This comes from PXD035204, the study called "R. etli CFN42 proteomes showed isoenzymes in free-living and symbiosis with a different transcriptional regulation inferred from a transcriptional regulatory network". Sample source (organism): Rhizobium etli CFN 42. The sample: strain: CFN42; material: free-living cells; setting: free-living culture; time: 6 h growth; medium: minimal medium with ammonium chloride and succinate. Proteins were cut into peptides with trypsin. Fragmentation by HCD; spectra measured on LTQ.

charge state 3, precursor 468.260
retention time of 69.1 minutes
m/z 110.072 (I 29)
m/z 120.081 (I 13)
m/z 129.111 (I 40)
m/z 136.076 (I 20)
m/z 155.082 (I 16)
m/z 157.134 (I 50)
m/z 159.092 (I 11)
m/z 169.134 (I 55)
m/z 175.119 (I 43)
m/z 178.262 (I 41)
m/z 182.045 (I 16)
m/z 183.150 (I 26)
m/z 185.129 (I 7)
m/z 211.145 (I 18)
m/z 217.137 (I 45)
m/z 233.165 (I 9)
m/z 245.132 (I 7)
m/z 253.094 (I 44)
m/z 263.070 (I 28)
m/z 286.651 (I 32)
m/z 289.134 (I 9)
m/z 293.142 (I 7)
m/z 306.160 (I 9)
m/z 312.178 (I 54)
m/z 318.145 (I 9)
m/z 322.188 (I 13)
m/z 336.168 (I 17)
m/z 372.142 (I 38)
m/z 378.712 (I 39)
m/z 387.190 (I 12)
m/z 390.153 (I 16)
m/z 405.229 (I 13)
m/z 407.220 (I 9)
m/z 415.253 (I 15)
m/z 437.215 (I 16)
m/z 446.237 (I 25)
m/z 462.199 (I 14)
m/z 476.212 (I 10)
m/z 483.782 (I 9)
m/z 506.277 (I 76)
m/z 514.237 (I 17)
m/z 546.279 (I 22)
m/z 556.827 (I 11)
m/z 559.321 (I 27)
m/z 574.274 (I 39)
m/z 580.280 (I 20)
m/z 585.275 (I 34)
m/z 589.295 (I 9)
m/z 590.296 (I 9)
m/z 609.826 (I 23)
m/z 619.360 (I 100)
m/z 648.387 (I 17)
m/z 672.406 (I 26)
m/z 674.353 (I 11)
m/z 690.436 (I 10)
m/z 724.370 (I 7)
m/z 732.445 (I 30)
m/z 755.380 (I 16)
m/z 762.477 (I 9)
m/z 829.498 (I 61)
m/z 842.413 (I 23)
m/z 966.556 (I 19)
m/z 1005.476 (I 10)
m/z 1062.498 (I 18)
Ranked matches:
- AIHDHPLITVMR | 0.99
Modifications: none
Calculated mass: 1401.7551 Da
Share of listed intensity explained: 40%
Bonds covered: 10 of 11
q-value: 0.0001
Protein: Methylenetetrahydrofolate--tRNA-(uracil-5-)-methyltransferase TrmFO (trmFO, Q2K957)
Taxon: Rhizobium etli
Residues the ladder does not order: A1-I2
Fragment ions:
m/z 110.072 (I 29) Imm-H
m/z 120.081 (I 13) unknown
m/z 129.111 (I 40) unknown
m/z 136.076 (I 20) unknown
m/z 155.082 (I 16) unknown
m/z 157.134 (I 50) a2
m/z 159.092 (I 11) unknown
m/z 169.134 (I 55) unknown
m/z 175.119 (I 43) y1
m/z 178.262 (I 41) unknown
m/z 182.045 (I 16) unknown
m/z 183.150 (I 26) unknown
m/z 185.129 (I 7) b2
m/z 211.145 (I 18) unknown
m/z 217.137 (I 45) unknown
m/z 233.165 (I 9) unknown
m/z 245.132 (I 7) unknown
m/z 253.094 (I 44) unknown
m/z 263.070 (I 28) unknown
m/z 286.651 (I 32) unknown
m/z 289.134 (I 9) y2-NH3
m/z 293.142 (I 7) unknown
m/z 306.160 (I 9) y2
m/z 312.178 (I 54) unknown
m/z 318.145 (I 9) unknown
m/z 322.188 (I 13) b3
m/z 336.168 (I 17) b6^2
m/z 372.142 (I 38) unknown
m/z 378.712 (I 39) unknown
m/z 387.190 (I 12) unknown
m/z 390.153 (I 16) int HDH
m/z 405.229 (I 13) y3
m/z 407.220 (I 9) unknown
m/z 415.253 (I 15) y7^2
m/z 437.215 (I 16) b4
m/z 446.237 (I 25) unknown
m/z 462.199 (I 14) unknown
m/z 476.212 (I 10) unknown
m/z 483.782 (I 9) y8^2
m/z 506.277 (I 76) y4
m/z 514.237 (I 17) unknown
m/z 546.279 (I 22) a5
m/z 556.827 (I 11) unknown
m/z 559.321 (I 27) unknown
m/z 574.274 (I 39) b5
m/z 580.280 (I 20) unknown
m/z 585.275 (I 34) unknown
m/z 589.295 (I 9) unknown
m/z 590.296 (I 9) unknown
m/z 609.826 (I 23) y10^2
m/z 619.360 (I 100) y5
m/z 648.387 (I 17) unknown
m/z 672.406 (I 26) unknown
m/z 674.353 (I 11) unknown
m/z 690.436 (I 10) unknown
m/z 724.370 (I 7) unknown
m/z 732.445 (I 30) y6
m/z 755.380 (I 16) unknown
m/z 762.477 (I 9) unknown
m/z 829.498 (I 61) y7
m/z 842.413 (I 23) unknown
m/z 966.556 (I 19) y8
m/z 1005.476 (I 10) unknown
m/z 1062.498 (I 18) unknown